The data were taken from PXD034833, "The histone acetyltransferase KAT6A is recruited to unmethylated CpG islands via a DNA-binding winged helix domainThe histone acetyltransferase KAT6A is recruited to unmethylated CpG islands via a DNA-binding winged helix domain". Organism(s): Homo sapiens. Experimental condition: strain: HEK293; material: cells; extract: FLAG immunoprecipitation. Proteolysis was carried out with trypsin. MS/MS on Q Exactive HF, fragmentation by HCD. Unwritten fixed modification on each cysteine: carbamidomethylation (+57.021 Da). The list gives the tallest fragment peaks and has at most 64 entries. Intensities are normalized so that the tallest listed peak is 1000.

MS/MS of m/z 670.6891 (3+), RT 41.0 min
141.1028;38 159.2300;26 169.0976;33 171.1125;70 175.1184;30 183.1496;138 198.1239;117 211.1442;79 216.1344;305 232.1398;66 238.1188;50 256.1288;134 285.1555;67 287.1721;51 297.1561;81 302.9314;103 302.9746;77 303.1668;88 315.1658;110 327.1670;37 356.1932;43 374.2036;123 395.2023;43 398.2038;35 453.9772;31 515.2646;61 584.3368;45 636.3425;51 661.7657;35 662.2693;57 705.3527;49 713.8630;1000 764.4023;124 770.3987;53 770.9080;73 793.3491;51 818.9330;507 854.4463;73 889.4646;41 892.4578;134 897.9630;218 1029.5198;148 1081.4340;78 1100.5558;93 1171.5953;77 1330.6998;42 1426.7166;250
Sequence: SKSAPLPSAAAHQQQLYGR - 0.99
Molecular formula: C87H140N28O27
Cleavages seen: 14 of 18
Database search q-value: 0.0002
Observed mass: 2009.045 Da
Order taken from the database: S1-K2, P7-A9, Q15-L16
Matched peaks: 141.1028 -> internal-AP-CO; 169.0976 -> internal-AP; 175.1184 -> y_1; 183.1496 -> internal-PL-CO; 198.1239 -> b_2-H2O; 211.1442 -> internal-PL; 216.1344 -> b_2; 232.1398 -> y_2; 238.1188 -> internal-SAP-H2O; 256.1288 -> internal-SAP; 285.1555 -> b_3-H2O; 287.1721 -> internal-KSA; 303.1668 -> b_3; 327.1670 -> internal-PSAA; 356.1932 -> b_4-H2O; 374.2036 -> b_4; 395.2023 -> y_3; 398.2038 -> internal-PSAAA; 515.2646 -> y_8++; 584.3368 -> b_6; 636.3425 -> y_5; 705.3527 -> y_13-NH3++; 713.8630 -> y_13++; 764.4023 -> y_6; 770.3987 -> y_14++; 818.9330 -> y_15++; 854.4463 -> y_16++; 892.4578 -> y_7; 897.9630 -> y_17++; 1029.5198 -> y_8; 1100.5558 -> y_9; 1171.5953 -> y_10; 1426.7166 -> y_13